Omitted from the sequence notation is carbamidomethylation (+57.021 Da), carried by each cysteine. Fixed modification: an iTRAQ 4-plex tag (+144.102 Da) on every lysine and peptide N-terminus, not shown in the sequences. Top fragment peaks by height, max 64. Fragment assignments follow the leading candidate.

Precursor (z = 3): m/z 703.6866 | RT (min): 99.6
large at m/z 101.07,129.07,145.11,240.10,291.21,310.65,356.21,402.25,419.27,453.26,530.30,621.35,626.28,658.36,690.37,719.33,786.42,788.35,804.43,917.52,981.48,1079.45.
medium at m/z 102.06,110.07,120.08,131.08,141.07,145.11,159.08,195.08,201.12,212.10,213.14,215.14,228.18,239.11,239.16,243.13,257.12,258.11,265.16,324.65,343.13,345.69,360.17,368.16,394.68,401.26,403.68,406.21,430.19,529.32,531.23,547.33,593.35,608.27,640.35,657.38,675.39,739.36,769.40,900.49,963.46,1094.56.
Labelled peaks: 291.21 is y(1) +K | 419.27 is y(2) +Q | 547.33 is y(3) +Q | 675.39 is y(4) +Q | 804.43 is y(5) +E | 917.52 is y(6) +I | 719.33 is b(6) | 1079.45 is b(10) | 401.26 is y(2)-H2O | 402.25 is y(2)-NH3 | 529.32 is y(3)-H2O | 530.30 is y(3)-NH3 | 657.38 is y(4)-H2O | 658.36 is y(4)-NH3 | 786.42 is y(5)-H2O | 900.49 is y(6)-NH3 | 356.21 is b(3)-H3PO4 | 453.26 is b(4)-H3PO4 | 621.35 is b(6)-H3PO4 | 788.35 is b(7)-H2O | 981.48 is b(10)-H3PO4 | 1094.56 is b(11)-H3PO4 | 131.08 is internal-AS-CO | 141.07 is internal-AS-H2O | 159.08 is internal-AS | 215.14 is internal-IE-CO | 240.10 is internal-EQ-H2O | 243.13 is internal-IE | 257.12 is internal-QQ | 258.11 is internal-EQ | 101.07 is imm(Q) | 102.06 is imm(E) | 145.11 is whole tag
Likeliest peptide: AAS(ph)PPASASDLIEQQQK
ID confidence: 99%
Not ruled out: n/a
PTMs: phosphorylation on S3 | Molecular formula: C81[13C]6H146N23[15N]2O33P | Calculated mass: 2108.0394 Da | Precursor mass error: -0.7 ppm | Cleavages seen: 8 of 16 | From protein: Striatin-interacting protein 1 (Strip1, Q8C079) | Measured neutral mass: 2108.038 Da

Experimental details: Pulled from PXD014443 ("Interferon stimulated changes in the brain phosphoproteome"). Source species: Mus musculus. Enzyme: trypsin. Instrument used: Q Exactive.